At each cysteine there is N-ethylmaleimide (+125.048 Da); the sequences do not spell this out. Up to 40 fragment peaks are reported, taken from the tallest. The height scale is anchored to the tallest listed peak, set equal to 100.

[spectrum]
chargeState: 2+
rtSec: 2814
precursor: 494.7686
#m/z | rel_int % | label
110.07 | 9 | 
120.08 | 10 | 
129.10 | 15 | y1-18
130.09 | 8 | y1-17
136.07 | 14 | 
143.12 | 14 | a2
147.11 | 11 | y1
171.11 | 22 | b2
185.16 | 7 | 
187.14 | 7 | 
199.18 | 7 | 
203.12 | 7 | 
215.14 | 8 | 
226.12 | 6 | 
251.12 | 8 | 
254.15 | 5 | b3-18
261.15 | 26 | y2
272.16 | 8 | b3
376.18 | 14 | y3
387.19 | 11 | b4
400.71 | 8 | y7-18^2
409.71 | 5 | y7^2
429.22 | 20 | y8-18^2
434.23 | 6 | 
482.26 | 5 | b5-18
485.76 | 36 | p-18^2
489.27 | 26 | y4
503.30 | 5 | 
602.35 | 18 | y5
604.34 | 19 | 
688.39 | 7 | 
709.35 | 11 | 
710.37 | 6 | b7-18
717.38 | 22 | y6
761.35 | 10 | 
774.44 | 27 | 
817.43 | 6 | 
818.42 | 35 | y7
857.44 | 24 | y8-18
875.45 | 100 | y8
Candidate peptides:
  IGTDILDNK: high
Modifications: none
Monoisotopic mass: 987.5237 Da
Order not shown by the fragments: none

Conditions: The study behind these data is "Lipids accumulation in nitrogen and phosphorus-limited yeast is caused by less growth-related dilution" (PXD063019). Species listed for the study: Yarrowia lipolytica and Rhodotorula toruloides. Recorded for this sample: strain: IFO0880; material: cells; method: label-free data-dependent acquisition, Orbitrap Fusion Lumos. Digested with trypsin. Fragmentation: HCD.